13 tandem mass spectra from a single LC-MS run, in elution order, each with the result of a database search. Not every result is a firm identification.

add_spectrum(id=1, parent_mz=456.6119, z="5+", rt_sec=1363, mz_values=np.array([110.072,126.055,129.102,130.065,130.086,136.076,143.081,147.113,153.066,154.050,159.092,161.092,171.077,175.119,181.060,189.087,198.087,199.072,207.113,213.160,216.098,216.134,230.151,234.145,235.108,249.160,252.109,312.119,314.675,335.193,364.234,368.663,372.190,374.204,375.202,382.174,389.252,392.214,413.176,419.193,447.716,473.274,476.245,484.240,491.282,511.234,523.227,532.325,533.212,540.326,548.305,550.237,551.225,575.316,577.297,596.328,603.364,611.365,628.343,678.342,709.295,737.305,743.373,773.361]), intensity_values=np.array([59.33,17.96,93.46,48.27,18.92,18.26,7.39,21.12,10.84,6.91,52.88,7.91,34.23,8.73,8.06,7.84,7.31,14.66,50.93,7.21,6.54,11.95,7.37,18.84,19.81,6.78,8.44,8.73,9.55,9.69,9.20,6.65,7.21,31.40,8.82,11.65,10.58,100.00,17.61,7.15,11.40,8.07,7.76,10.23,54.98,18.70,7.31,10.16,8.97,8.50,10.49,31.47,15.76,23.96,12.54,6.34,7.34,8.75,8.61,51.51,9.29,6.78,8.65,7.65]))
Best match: QSTNHWTSSTKYDN(+0.98)HVGTSK, high, 90%
Assigned peaks: 110.072 imm(H), 129.102 y_1-H2O, 130.086 y_1-NH3, 136.076 imm(Y), 147.113 y_1, 161.092 ST-CO internal, 171.077 ST-H2O internal, 189.087 ST internal, 198.087 b_2-H2O, 199.072 b_2-NH3, 216.098 b_2, 216.134 y_2-H2O, 230.151 TK internal, 234.145 y_2, 252.109 NH internal, 314.675 y_6 2+, 335.193 y_3, 368.663 b_6-H2O 2+, 372.190 y_7 2+, 374.204 y_4-H2O, 392.214 y_4, 413.176 b_4-H2O, 473.274 y_5-H2O, 491.282 y_5, 511.234 y_9 2+, 550.237 b_5-H2O, 551.225 b_5-NH3, 628.343 y_6, 737.305 b_6-NH3, 743.373 y_7

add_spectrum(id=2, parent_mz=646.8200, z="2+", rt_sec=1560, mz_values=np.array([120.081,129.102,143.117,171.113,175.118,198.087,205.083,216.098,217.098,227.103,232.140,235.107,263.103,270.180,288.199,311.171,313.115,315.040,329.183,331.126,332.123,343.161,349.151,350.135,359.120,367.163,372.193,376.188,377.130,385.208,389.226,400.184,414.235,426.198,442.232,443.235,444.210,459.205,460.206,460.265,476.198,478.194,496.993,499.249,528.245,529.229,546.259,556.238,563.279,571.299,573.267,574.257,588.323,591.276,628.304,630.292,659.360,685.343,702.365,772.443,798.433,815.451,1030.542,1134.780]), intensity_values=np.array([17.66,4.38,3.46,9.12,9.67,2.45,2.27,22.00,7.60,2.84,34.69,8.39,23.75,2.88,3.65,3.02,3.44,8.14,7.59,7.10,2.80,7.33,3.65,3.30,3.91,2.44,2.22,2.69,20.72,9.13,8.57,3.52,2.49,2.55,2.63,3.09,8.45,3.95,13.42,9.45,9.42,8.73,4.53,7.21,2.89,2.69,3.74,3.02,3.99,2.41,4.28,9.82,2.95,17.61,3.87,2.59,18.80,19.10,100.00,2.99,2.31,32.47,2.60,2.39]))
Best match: FDSQLGGQAR(+0.98)GR, very high, 99%
Assigned peaks: 120.081 imm(F), 143.117 LG-CO internal, 171.113 LG internal, 175.118 y_1, 198.087 SQ-H2O internal, 216.098 SQ internal, 232.140 y_2, 235.107 a_2, 263.103 b_2, 311.171 SQL-H2O internal, 313.115 DSQ-H2O internal, 329.183 SQL internal, 331.126 DSQ internal, 332.123 b_3-H2O, 350.135 b_3, 389.226 y_3, 443.235 y_4-NH3, 444.210 DSQL internal, 460.265 y_4, 478.194 b_4, 571.299 y_5-NH3, 573.267 b_5-H2O, 574.257 b_5-NH3, 588.323 y_5, 591.276 b_5, 630.292 b_6-H2O, 685.343 y_7-NH3, 702.365 y_7, 815.451 y_8, 1030.542 y_10

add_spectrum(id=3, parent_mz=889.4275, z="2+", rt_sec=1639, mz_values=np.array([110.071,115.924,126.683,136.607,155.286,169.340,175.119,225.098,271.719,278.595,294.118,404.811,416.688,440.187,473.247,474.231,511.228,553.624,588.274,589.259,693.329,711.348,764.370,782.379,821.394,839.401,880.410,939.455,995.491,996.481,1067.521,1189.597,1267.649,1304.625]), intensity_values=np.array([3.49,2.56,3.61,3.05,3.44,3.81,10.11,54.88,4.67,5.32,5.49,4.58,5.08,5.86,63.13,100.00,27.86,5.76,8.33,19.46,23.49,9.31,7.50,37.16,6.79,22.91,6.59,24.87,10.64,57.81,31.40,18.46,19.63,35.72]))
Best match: SHSQASLAGPGPVDPSN(+0.98)R, very high, 99%
Assigned peaks: 110.071 imm(H), 175.119 y_1, 225.098 b_2, 294.118 b_3-H2O, 440.187 b_4, 474.231 y_4, 511.228 b_5, 589.259 y_5, 693.329 b_7-H2O, 711.348 b_7, 764.370 b_8-H2O, 782.379 b_8, 821.394 b_9-H2O, 839.401 b_9, 939.455 y_9, 996.481 y_10, 1067.521 y_11, 1189.597 b_13, 1304.625 b_14

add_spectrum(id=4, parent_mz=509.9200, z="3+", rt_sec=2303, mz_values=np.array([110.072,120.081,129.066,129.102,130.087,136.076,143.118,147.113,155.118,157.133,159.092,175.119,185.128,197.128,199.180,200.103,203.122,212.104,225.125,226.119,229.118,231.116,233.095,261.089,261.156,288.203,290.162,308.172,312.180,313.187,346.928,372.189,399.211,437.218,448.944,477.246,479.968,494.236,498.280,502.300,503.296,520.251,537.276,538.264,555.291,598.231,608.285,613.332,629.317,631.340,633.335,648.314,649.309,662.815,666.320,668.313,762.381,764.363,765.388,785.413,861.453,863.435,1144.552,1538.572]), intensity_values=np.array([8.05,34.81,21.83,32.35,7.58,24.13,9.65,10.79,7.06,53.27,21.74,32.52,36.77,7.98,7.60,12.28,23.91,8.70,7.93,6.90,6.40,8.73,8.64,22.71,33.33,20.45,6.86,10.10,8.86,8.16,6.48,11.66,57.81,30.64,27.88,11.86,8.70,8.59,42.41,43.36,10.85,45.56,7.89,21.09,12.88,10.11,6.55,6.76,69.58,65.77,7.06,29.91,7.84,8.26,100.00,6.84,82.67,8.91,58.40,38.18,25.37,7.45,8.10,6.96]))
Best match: HGLETQVMELQNK isolated at M+1, high, 90%
Assigned peaks: 110.072 imm(H), 129.102 y_1-H2O, 130.087 y_1-NH3, 147.113 y_1, 203.122 VM-CO internal, 231.116 VM internal, 233.095 ME-CO internal, 261.089 ME internal, 261.156 y_2, 290.162 b_3-H2O, 308.172 b_3, 372.189 y_3-NH3, 437.218 b_4, 502.300 y_4, 520.251 b_5-H2O, 538.264 b_5, 613.332 y_5-H2O, 631.340 y_5, 648.314 b_6-H2O, 666.320 b_6, 762.381 y_6, 765.388 b_7, 861.453 y_7

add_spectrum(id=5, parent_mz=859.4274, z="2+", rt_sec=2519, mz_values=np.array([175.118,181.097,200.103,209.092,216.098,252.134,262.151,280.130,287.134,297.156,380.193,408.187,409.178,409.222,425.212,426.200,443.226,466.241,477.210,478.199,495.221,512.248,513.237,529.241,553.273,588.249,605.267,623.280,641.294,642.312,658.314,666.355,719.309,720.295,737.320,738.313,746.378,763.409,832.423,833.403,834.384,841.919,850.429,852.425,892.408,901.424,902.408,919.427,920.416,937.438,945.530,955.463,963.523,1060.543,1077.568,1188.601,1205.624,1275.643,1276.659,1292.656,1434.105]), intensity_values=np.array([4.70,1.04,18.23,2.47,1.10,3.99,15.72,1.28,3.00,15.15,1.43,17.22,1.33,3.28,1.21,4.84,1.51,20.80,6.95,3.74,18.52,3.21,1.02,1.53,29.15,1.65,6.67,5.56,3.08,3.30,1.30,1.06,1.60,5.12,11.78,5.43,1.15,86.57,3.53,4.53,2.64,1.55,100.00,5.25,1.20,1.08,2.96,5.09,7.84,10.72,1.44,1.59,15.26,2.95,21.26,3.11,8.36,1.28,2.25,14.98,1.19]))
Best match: Q(+0.98)PAQSQNLSPLSGFSR, moderate, 70%; QPAQ(+0.98)SQNLSPLSGFSR, very low, 25%
The site of the modification is ambiguous.
Assigned peaks for the first candidate: 175.118 y_1, 200.103 AQ internal, 209.092 b_2-H2O, 216.098 QS internal, 262.151 y_2, 280.130 b_3-H2O, 287.134 AQS internal, 297.156 PAQ internal, 408.187 b_4-H2O, 409.178 b_4-NH3, 409.222 y_3, 426.200 b_4, 443.226 SQNL internal, 466.241 y_4, 495.221 b_5-H2O, 512.248 PAQSQ internal, 513.237 b_5, 553.273 y_5, 623.280 b_6-H2O, 641.294 b_6, 666.355 y_6, 737.320 b_7-H2O, 738.313 b_7-NH3, 746.378 y_14 2+, 763.409 y_7, 832.423 y_8-H2O, 833.403 y_8-NH3, 850.429 y_8, 937.438 b_9-H2O, 963.523 y_9, 1060.543 y_10-NH3, 1077.568 y_10, 1188.601 y_11-NH3, 1205.624 y_11, 1275.643 y_12-NH3, 1292.656 y_12

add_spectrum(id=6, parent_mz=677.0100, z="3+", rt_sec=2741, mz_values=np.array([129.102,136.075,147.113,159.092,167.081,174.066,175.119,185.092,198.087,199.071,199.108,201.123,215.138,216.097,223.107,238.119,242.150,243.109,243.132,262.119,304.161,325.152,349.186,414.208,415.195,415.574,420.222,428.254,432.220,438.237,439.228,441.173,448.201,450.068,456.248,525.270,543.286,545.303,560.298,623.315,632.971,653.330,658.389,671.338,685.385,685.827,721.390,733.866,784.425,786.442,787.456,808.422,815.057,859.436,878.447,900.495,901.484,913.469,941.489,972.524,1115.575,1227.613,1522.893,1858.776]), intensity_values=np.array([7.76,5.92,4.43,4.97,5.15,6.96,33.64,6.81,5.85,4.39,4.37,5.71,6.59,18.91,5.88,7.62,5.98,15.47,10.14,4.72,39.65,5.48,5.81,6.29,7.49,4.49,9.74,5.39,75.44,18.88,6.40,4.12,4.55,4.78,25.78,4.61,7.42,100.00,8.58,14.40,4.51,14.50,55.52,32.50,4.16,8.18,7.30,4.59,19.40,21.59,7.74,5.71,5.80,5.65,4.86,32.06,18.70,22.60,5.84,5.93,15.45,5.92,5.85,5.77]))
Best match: PSASLSQLESQNQLLQER isolated at M+1, low, 45%; PSASLSQLESQN(+0.98)QLLQER, very low, 20%; PSASLSQLESQ(+0.98)NQLLQER, very low, 20%
Assigned peaks for the first candidate: 167.081 b_2-H2O, 175.119 y_1, 185.092 b_2, 198.087 SQ-H2O internal, 201.123 SL internal, 215.138 LE-CO internal, 216.097 SQ internal, 238.119 b_3-H2O, 242.150 QL internal, 243.109 QN internal, 243.132 LE internal, 304.161 y_2, 325.152 b_4-H2O, 414.208 y_3-H2O, 415.195 y_3-NH3, 432.220 y_3, 438.237 b_5-H2O, 456.248 b_5, 525.270 b_6-H2O, 543.286 b_6, 545.303 y_4, 653.330 b_7-H2O, 658.389 y_5, 671.338 b_7, 784.425 b_8, 786.442 y_6, 878.447 y_15-NH3 2+, 900.495 y_7, 913.469 b_9, 1115.575 y_9, 1227.613 y_10-NH3

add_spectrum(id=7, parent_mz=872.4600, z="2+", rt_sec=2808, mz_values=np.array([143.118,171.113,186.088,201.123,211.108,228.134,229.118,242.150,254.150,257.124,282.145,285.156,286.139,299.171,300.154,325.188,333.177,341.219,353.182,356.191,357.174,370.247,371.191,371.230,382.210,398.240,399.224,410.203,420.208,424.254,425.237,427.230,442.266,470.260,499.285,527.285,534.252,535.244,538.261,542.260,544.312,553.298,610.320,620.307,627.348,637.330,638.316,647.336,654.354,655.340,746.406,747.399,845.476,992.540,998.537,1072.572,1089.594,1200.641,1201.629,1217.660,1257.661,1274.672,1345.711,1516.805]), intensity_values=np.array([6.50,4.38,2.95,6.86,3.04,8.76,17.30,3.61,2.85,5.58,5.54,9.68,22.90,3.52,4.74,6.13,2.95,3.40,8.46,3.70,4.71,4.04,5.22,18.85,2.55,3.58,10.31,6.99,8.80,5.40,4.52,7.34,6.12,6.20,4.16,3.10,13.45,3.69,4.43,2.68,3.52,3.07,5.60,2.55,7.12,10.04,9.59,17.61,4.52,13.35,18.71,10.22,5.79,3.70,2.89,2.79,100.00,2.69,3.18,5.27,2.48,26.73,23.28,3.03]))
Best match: VQ(+0.98)GIAGQPFVVLNSGEK, high, 90%
Assigned peaks: 143.118 GI-CO internal, 171.113 GI internal, 186.088 GQ internal, 201.123 a_2, 211.108 b_2-H2O, 228.134 LN internal, 229.118 b_2, 242.150 GIA internal, 257.124 AGQ internal, 286.139 b_3, 299.171 GIAG internal, 300.154 Q(+0.98)GI internal, 333.177 y_3, 371.191 Q(+0.98)GIA internal, 371.230 a_4, 399.224 b_4, 420.208 y_4, 442.266 a_5, 470.260 b_5, 499.285 a_6, 527.285 b_6, 534.252 y_5, 627.348 a_7, 637.330 b_7-H2O, 638.316 b_7-NH3, 647.336 y_6, 655.340 b_7, 746.406 y_7, 845.476 y_8, 992.540 y_9, 998.537 b_10, 1072.572 y_10-NH3, 1089.594 y_10, 1217.660 y_11, 1274.672 y_12, 1345.711 y_13

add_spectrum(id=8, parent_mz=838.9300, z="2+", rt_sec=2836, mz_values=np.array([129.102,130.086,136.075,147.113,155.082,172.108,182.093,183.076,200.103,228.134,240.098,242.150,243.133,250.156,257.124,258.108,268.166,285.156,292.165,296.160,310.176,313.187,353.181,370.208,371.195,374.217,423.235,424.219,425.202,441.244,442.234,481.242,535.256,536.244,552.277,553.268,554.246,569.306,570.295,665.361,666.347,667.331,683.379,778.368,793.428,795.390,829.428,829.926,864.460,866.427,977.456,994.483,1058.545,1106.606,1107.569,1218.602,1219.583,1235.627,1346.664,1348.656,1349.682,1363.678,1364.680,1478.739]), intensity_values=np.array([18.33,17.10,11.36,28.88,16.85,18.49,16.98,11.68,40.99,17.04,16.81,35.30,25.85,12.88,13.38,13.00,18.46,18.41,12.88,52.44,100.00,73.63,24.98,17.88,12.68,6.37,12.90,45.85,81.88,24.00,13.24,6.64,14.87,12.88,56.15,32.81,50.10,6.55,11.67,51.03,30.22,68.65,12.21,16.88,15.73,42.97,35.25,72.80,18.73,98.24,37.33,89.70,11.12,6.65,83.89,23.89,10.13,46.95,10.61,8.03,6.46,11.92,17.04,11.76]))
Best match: QALQ(+0.98)QLQAQLEDYK, moderate, 75%; QALQQ(+0.98)LQAQLEDYK, very low, 20%
The site of the modification is ambiguous.
Assigned peaks for the first candidate: 129.102 y_1-H2O, 130.086 y_1-NH3, 136.075 imm(Y), 147.113 y_1, 172.108 a_2, 182.093 b_2-H2O, 183.076 b_2-NH3, 200.103 b_2, 242.150 QL internal, 243.133 LQ(+0.98) internal, 258.108 Q(+0.98)Q internal, 292.165 y_2-H2O, 296.160 b_3-NH3, 310.176 y_2, 313.187 b_3, 370.208 QLQ internal, 371.195 LQ(+0.98)Q internal, 424.219 b_4-H2O, 425.202 y_3, 441.244 QLQA internal, 442.234 b_4, 552.277 b_5-H2O, 553.268 b_5-NH3, 554.246 y_4, 570.295 b_5, 665.361 b_6-H2O, 666.347 b_6-NH3, 667.331 y_5, 683.379 b_6, 778.368 y_6-NH3, 793.428 b_7-H2O, 795.390 y_6, 829.926 parent-H2O 2+, 864.460 b_8-H2O, 866.427 y_7, 977.456 y_8-NH3, 994.483 y_8, 1107.569 y_9, 1218.602 y_10-NH3, 1235.627 y_10, 1346.664 y_11-H2O, 1349.682 b_12-H2O, 1364.680 y_11

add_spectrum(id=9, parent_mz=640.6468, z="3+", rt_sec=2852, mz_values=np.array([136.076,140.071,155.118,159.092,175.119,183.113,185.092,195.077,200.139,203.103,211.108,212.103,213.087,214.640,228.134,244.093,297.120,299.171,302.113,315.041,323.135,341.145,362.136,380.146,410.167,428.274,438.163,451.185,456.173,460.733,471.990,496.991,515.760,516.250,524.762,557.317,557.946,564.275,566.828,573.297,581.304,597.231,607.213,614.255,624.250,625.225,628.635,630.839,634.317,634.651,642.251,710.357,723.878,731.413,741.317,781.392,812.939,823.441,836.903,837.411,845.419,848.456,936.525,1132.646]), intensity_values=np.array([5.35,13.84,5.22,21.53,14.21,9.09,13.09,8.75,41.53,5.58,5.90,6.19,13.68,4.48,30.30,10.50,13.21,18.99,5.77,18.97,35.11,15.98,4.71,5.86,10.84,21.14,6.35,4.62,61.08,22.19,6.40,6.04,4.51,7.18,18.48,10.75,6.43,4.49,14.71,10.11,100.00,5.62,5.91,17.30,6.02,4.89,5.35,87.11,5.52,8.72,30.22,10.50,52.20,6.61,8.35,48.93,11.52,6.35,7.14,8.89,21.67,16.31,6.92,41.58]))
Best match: Q(+0.98)TQDWVLQSFEEPRR, high, 95%
Assigned peaks: 159.092 imm(W), 175.119 y_1, 203.103 a_2, 213.087 b_2-H2O, 214.640 y_3 2+, 244.093 QD internal, 302.113 DW internal, 341.145 b_3-H2O, 428.274 y_3, 456.173 b_4-H2O, 460.733 y_7 2+, 515.760 y_8-H2O 2+, 516.250 y_8-NH3 2+, 524.762 y_8 2+, 557.317 y_4, 581.304 y_9 2+, 630.839 y_10 2+, 642.251 b_5-H2O, 723.878 y_11 2+, 741.317 b_6-H2O, 781.392 y_12 2+, 836.903 y_13-NH3 2+, 837.411 y_13-NH3 2+ iso1, 845.419 y_13 2+

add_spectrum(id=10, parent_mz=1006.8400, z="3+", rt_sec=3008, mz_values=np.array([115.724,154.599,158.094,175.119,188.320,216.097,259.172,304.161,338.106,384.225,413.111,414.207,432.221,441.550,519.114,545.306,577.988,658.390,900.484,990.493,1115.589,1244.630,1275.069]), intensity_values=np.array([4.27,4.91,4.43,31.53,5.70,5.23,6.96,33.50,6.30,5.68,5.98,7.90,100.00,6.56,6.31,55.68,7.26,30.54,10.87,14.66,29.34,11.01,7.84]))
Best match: (+43.01)-LASSEGFQKPSASLSQLESQNQLLQER, high, 90%
Assigned peaks: 158.094 y_1-NH3, 175.119 y_1, 216.097 SQ internal, 304.161 y_2, 384.225 KPSA internal, 414.207 y_3-H2O, 432.221 y_3, 545.306 y_4, 658.390 y_5, 900.484 y_7, 1115.589 y_9, 1244.630 y_10

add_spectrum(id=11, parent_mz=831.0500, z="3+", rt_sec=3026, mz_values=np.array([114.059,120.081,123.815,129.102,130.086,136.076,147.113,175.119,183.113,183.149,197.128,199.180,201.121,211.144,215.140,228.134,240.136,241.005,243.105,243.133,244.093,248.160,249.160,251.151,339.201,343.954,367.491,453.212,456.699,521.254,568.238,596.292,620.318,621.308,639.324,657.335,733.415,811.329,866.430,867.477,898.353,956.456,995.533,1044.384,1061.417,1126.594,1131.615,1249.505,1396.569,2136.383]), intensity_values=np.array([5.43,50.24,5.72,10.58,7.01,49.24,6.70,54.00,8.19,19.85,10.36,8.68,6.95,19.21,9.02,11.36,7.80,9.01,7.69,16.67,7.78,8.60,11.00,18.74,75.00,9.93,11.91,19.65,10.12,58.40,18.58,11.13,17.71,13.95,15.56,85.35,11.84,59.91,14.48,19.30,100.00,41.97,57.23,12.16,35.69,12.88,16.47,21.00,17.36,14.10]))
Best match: IHFSTAPIQVFSTYSNEDYDR isolated at M+1, moderate, 80%; IHFSTAPIQ(+0.98)VFSTYSNEDYDR, very low, 5%
The extra dalton could be deamidation or an isotope peak.
Assigned peaks for the first candidate: 120.081 imm(F), 136.076 imm(Y), 175.119 y_1, 183.149 PI-CO internal, 211.144 PI internal, 228.134 QV internal, 243.133 b_4 2+, 244.093 NE internal, 251.151 b_2, 453.212 y_3, 568.238 y_4, 639.324 b_6-H2O, 657.335 b_6, 811.329 y_6, 867.477 b_8, 898.353 y_7, 995.533 b_9, 1044.384 y_8-NH3, 1061.417 y_8, 1249.505 y_10, 1396.569 y_11

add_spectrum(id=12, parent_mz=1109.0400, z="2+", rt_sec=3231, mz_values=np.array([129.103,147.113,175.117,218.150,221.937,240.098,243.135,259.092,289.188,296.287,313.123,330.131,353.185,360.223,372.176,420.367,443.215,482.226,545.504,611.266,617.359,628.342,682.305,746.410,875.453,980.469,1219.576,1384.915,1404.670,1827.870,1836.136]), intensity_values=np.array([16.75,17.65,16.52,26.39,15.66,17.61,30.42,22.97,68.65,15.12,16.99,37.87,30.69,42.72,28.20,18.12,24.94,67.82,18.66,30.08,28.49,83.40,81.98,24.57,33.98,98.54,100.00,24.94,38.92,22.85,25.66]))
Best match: QQLEEALNASQEEEGSLAAAK isolated at M+1, high, 90%
Assigned peaks: 129.103 y_1-H2O, 147.113 y_1, 218.150 y_2, 240.098 b_2-NH3, 243.135 LE internal, 259.092 EE internal, 289.188 y_3, 330.131 EEA internal, 353.185 b_3-NH3, 360.223 y_4, 372.176 LEE internal, 443.215 LEEA internal, 482.226 b_4-NH3, 611.266 b_5-NH3, 617.359 y_7, 682.305 b_6-NH3, 746.410 y_8, 875.453 y_9, 980.469 y_19 2+, 1219.576 y_12, 1404.670 y_14

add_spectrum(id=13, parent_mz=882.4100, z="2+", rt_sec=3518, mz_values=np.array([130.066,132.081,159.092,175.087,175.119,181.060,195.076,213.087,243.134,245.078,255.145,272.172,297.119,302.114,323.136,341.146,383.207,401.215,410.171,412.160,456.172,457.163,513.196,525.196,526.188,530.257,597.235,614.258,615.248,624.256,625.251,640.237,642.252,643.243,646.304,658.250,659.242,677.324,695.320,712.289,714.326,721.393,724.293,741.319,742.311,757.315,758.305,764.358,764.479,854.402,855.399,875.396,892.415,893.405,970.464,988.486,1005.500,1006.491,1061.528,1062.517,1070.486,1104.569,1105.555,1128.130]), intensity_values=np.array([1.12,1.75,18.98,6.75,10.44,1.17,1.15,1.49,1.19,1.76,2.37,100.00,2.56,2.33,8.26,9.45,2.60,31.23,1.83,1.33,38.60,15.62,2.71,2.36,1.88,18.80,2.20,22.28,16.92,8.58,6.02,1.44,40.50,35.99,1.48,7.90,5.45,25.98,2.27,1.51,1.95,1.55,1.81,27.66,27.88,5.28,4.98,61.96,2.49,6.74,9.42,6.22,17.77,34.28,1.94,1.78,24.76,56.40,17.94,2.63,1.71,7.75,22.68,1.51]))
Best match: QTQ(+0.98)DWVLQSFEEPR, high, 85%
Assigned peaks: 159.092 imm(W), 175.119 y_1, 213.087 b_2-NH3, 245.078 Q(+0.98)D internal, 255.145 y_2-NH3, 272.172 y_2, 302.114 DW internal, 341.146 b_3-H2O, 383.207 y_3-H2O, 401.215 y_3, 456.172 b_4-H2O, 530.257 y_4, 642.252 b_5-H2O, 643.243 b_5-NH3, 677.324 y_5, 741.319 b_6-H2O, 742.311 b_6-NH3, 764.358 y_6, 854.402 b_7-H2O, 875.396 y_7-NH3, 892.415 y_7, 1005.500 y_8, 1070.486 b_9-NH3, 1104.569 y_9

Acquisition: Species sampled: Homo sapiens. Peptides were produced with trypsin as the protease. The peptide ions were fragmented by HCD.